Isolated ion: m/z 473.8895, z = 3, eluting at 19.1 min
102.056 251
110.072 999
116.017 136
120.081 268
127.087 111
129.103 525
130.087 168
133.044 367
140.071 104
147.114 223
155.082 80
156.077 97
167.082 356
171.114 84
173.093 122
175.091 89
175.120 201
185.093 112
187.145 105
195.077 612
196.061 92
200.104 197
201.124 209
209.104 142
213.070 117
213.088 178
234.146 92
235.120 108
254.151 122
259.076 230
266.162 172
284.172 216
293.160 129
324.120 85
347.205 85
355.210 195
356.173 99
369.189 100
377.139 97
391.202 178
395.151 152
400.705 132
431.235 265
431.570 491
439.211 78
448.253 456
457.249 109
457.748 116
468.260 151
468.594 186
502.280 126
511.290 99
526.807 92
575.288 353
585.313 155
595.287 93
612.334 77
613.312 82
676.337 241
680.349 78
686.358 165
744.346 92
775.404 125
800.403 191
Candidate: EM(ox)ETLNTHTTAR (99%)
PTMs: oxidation on M2 | Monoisotopic mass: 1418.6460 Da | Precursor error: +0.5 ppm | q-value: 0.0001 | Protein match: RAD50 double strand break repair protein (RAD50, A0A671V2P3) | Protein's organism: Sparus aurata
Peak identities:
a1+	102.056
immonium H	110.072
y1+	175.120
b2-CH4SO+	213.088
b2-H2O+	259.076
y5++	293.160
y3+	347.205
y7++	400.705
y4+	448.253
y8++	457.249
y8++ isotope	457.748
y5+	585.313
y6+	686.358
y7+	800.403

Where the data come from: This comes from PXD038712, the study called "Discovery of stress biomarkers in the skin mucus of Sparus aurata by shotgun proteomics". The sample was obtained from Sparus aurata. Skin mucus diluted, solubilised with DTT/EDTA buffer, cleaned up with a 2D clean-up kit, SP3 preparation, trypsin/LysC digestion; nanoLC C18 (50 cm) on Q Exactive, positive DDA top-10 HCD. Recorded for this sample: material: skin mucus; treatment: hypoxia. Proteins were cut into peptides with trypsin. Mass spectrometer used: Q Exactive.